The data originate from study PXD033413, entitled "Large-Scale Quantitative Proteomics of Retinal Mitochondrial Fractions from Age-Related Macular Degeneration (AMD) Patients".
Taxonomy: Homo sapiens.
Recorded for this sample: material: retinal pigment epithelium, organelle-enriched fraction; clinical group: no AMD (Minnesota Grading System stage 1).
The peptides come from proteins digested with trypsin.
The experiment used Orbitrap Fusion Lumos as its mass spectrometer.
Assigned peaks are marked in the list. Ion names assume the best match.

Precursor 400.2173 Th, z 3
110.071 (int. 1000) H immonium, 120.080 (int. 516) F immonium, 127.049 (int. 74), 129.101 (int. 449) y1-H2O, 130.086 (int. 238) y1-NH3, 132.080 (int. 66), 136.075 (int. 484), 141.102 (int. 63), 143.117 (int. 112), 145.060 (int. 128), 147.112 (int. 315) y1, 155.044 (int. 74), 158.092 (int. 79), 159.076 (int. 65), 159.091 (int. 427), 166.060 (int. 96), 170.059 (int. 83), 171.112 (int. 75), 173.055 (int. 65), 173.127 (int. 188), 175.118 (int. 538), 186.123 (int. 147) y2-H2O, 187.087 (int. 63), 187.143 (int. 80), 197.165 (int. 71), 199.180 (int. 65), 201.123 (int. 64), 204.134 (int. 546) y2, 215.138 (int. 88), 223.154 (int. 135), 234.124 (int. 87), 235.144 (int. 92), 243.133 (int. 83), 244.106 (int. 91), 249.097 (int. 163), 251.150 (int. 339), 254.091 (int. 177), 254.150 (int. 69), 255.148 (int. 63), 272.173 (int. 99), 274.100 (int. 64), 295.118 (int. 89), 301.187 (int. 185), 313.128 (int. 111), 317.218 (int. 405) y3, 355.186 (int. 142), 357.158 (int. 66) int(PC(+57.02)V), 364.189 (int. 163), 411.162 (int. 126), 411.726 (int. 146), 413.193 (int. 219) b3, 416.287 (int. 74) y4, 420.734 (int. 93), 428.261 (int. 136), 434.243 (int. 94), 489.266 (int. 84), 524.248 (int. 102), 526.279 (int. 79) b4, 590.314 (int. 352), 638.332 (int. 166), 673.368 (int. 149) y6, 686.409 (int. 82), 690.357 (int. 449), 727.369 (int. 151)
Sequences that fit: {"FQHLPC(+57.02)VLGK": "99%"}
Modifications: carbamidomethylation on C6 | Formula: C55H87N15O13S | Monoisotopic mass: 1197.6328 Da | Intensity explained: 37% | Bonds covered: 6 of 9 | Source protein: E3 ubiquitin-protein ligase TRIM4 (TRIM4, Q9C037) | Position in protein: 363-372 | Species: Homo sapiens